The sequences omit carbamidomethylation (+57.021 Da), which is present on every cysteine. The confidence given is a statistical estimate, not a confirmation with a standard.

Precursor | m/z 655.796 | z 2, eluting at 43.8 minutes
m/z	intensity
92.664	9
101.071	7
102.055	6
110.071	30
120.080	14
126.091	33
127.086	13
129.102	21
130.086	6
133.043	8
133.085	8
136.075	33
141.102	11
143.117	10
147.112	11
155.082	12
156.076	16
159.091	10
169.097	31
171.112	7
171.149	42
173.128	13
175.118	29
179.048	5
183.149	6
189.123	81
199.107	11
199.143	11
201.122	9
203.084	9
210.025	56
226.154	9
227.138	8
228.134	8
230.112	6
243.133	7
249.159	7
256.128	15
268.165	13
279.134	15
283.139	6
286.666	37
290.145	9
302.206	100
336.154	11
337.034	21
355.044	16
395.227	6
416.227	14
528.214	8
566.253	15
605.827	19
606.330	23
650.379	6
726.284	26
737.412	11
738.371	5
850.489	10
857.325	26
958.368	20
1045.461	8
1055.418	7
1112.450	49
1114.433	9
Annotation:
ion	m/z
imm(E)	102.06
imm(F)	120.08
imm(C(cam))	133.04
a2	171.15
y1	175.12
b2	199.14
int. GPT	256.13
y2	290.15
y8²⁺	528.21
y4	566.25
y5	726.28
y6	857.33
y7	958.37
y8	1055.42
y9	1112.45
Suggested sequence: VVGPTMCFEDR
Confidence in the match: 99%
Formula: C55H87N15O18S2
Matched intensity: 25%
Bond coverage: 8 of 10
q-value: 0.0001
Observed mass: 1309.577 Da
Order not shown by the fragments: F8-E9

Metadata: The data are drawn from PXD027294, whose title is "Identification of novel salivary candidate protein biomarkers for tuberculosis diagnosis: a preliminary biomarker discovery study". Sample origin: Homo sapiens. The sample: material: saliva. The digestion used trypsin. The mass spectrometer used was Q Exactive, with HCD as the fragmentation method.